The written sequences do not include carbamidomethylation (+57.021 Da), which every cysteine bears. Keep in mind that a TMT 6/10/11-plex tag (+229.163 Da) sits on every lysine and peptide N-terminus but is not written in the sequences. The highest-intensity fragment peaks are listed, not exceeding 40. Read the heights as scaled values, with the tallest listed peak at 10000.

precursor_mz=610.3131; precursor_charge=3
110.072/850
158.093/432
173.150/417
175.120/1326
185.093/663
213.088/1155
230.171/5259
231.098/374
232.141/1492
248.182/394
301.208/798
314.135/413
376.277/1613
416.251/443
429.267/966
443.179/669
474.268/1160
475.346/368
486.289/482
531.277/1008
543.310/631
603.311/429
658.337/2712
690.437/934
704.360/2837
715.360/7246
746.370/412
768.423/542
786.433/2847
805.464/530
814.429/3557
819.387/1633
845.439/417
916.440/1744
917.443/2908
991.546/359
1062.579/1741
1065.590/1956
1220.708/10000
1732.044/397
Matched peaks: y(1) (175.12) | y(2) (232.14) | y(4) (474.27) | y(5) (603.31) | y(6) (704.36) | y(7) (819.39) | y(8) (916.44) | b(1) (301.21) | b(2) (429.27) | b(3) (486.29) | b(4) (543.31) | b(5) (658.34) | b(6) (715.36) | b(7) (814.43) | y(1)-NH3 (158.09) | a(7) (786.43) | internal PD-CO (185.09) | internal PD (213.09) | internal TE (231.10) | internal PDT (314.14) | internal PDTE (443.18) | whole tag (230.17)
Plausible peptides:
1. AQGGDGVVPDTELEGR (firm)
Mods: only the fixed ones; Chemical formula: C73[13C]4H126N21[15N]O29; Matched intensity: 61%; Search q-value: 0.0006; From protein: Laminin subunit gamma-2 (LAMC2, Q13753); Organism: Homo sapiens; Precursor neutral mass: 1827.917 Da; Residues whose order the peaks leave open: L13-E14

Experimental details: The sample was obtained from Homo sapiens. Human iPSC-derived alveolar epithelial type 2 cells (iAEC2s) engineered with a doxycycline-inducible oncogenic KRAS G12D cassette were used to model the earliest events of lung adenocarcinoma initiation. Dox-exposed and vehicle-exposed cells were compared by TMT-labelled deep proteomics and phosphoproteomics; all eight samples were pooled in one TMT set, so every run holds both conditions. The sample: strain: iPSC line with NKX2-1 GFP and SFTPC tdTomato reporters; material: iPSC-derived alveolar epithelial type 2 cells; genotype: doxycycline-inducible KRAS G12D in AAVS1; extract: whole proteome; tmt mix: doxycycline vs vehicle. The peptides come from proteins digested with trypsin. Spectrometer: Q Exactive HF-X. Where isotope peaks gave a fragment's charge, it was converted to its singly charged m/z.